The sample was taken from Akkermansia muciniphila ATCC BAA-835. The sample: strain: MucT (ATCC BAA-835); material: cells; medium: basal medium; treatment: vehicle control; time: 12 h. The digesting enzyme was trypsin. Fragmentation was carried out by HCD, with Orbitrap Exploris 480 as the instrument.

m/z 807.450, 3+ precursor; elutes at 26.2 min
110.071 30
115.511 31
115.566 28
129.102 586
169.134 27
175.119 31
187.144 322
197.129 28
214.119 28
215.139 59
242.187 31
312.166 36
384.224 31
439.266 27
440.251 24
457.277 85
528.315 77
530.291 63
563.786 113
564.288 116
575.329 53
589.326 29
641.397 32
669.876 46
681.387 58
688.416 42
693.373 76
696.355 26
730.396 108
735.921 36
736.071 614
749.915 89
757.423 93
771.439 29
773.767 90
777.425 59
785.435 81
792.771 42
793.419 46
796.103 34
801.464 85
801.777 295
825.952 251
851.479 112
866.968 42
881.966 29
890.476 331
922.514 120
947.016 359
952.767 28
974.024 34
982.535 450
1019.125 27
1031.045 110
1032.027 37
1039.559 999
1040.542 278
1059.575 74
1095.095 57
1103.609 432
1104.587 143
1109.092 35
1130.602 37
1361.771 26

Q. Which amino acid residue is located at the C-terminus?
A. The residue is arginine (R).

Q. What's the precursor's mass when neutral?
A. A neutral mass of 2419.328 Da follows from (m/z − 1.00728) × 3.

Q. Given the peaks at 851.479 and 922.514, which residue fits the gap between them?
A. The gap is 71.035, which matches alanine (A), residue mass 71.037.

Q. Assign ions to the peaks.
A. 175.119: y1, 575.329: y5, 688.416: y6, 851.479: y7, 922.514: y8, 1059.575: y9, 530.291: y9^2+, 1130.602: y10, 757.423: y13^2+, 825.952: y14^2+, 890.476: y15^2+, 947.016: y16^2+, 982.535: y17^2+, 1039.559: y18^2+, 693.373: y18^3+, 1103.609: y19^2+, 736.071: y19^3+, 773.767: y20^3+, 215.139: b2, 457.277: b4, 528.315: b5, 641.397: b6, 589.326: b10^2+, 1361.771: b12, 681.387: b12^2+, 749.915: b13^2+, 785.435: b14^2+, 866.968: b15^2+, 312.166: y3-NH3, 881.966: y15-NH3^2+, 974.024: y17-NH3^2+, 1031.045: y18-NH3^2+, 1095.095: y19-NH3^2+, 197.129: b2-H2O, 439.266: b4-H2O, 440.251: b4-NH3, 187.144: a2, 801.777: parent-NH3^3+, 242.187: internal LK, 110.071: imm. H

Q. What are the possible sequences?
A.
1. TLKNAIEHNRLAHAYLFVGPR, probability 99%